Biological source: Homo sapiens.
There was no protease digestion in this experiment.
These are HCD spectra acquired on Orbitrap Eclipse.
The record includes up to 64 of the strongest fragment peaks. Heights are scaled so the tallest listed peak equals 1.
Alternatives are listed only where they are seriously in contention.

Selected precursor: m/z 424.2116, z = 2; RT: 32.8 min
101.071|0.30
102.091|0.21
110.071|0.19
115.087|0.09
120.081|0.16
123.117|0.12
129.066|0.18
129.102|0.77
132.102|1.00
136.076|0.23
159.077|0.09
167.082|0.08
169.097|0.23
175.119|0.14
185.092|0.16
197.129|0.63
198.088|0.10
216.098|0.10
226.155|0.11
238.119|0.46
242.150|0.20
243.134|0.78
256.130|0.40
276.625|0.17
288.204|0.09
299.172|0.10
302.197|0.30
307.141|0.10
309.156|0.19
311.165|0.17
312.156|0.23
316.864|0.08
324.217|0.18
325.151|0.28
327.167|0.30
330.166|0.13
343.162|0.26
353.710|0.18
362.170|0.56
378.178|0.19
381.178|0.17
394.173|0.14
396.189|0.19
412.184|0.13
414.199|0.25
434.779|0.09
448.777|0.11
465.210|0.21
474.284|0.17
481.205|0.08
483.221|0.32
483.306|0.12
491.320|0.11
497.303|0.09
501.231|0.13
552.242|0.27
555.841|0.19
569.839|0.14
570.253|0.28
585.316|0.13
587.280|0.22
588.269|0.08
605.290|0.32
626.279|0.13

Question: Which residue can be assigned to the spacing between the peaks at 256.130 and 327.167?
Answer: Spacing 71.037 -> alanine (A), residue mass 71.037.

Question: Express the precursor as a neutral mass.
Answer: Evaluating 2 × (m/z − 1.00728) gives 846.409 Da.

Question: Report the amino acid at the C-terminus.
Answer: L/I, that is, leucine or isoleucine.

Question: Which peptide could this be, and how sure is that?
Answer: APSASSSQL 98%

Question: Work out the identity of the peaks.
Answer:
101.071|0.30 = Q immonium
102.091|0.21 = ?
110.071|0.19 = ?
115.087|0.09 = ?
120.081|0.16 = ?
123.117|0.12 = ?
129.066|0.18 = ?
129.102|0.77 = ?
132.102|1.00 = y1
136.076|0.23 = ?
159.077|0.09 = ?
167.082|0.08 = ?
169.097|0.23 = b2
175.119|0.14 = ?
185.092|0.16 = ?
197.129|0.63 = ?
198.088|0.10 = ?
216.098|0.10 = ?
226.155|0.11 = ?
238.119|0.46 = b3-H2O
242.150|0.20 = y2-H2O
243.134|0.78 = y2-NH3
256.130|0.40 = b3
276.625|0.17 = ?
288.204|0.09 = ?
299.172|0.10 = a4
302.197|0.30 = ?
307.141|0.10 = ?
309.156|0.19 = b4-H2O
311.165|0.17 = ?
312.156|0.23 = ?
316.864|0.08 = ?
324.217|0.18 = ?
325.151|0.28 = ?
327.167|0.30 = b4
330.166|0.13 = y3-NH3
343.162|0.26 = int. PSAS
353.710|0.18 = ?
362.170|0.56 = ?
378.178|0.19 = ?
381.178|0.17 = ?
394.173|0.14 = ?
396.189|0.19 = b5-H2O
412.184|0.13 = ?
414.199|0.25 = b5
434.779|0.09 = ?
448.777|0.11 = ?
465.210|0.21 = ?
474.284|0.17 = ?
481.205|0.08 = ?
483.221|0.32 = b6-H2O
483.306|0.12 = ?
491.320|0.11 = ?
497.303|0.09 = ?
501.231|0.13 = b6
552.242|0.27 = ?
555.841|0.19 = ?
569.839|0.14 = ?
570.253|0.28 = b7-H2O
585.316|0.13 = ?
587.280|0.22 = ?
588.269|0.08 = b7
605.290|0.32 = ?
626.279|0.13 = ?

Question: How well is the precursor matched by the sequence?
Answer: Theory gives m/z 424.2114; the error is then +0.4 ppm.

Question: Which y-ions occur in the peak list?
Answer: y1.